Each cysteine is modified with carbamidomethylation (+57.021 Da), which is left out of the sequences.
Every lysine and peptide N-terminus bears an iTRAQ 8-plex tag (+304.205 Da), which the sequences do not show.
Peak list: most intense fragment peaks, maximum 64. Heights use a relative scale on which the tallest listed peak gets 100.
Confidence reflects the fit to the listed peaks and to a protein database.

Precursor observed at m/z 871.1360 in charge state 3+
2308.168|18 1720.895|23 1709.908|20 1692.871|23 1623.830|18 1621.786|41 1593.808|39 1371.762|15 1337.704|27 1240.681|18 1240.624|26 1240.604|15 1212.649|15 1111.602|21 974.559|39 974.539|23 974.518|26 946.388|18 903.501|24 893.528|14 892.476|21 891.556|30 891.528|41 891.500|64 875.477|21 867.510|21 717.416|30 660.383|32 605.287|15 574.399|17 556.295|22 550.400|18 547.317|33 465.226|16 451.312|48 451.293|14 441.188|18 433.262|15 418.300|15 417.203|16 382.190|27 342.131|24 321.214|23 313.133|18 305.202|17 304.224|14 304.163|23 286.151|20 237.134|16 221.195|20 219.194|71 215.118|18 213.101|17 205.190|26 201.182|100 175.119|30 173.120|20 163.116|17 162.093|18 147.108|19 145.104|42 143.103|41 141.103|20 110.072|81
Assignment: QNLGWAHEPFHVPEDVK
Certainty: 99%
Modified residues: only the fixed ones
Formula: C106[13C]14H179N31[15N]2O32
Monoisotopic mass: 2610.3804 Da
Share of listed intensity explained: 32%
Bonds covered: 10 of 16
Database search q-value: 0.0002
Residues the ladder does not order: Q1-N2, L3-G4, F10-H11, P13-V16
Fragment ions: y1 at 451.312; y5 at 891.500; y9 at 1371.762; b2 at 547.317; b4 at 717.416; b5 at 903.501; b6 at 974.539; b7 at 1111.602; b7++ at 556.295; b8 at 1240.624; b9 at 1337.704; b11 at 1621.786; b12 at 1720.895; a8 at 1212.649; internal PED at 342.131; internal PFH at 382.190; imm. H at 110.072

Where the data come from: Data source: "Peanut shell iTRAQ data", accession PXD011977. Organism(s): Arachis hypogaea. The sample: run type: fraction series; material: shell; extract: high-pH reversed-phase peptide fraction; itraq channels: mixed treatment conditions. Digestion enzyme: trypsin. The mass spectrometer used for acquisition was TripleTOF 5600.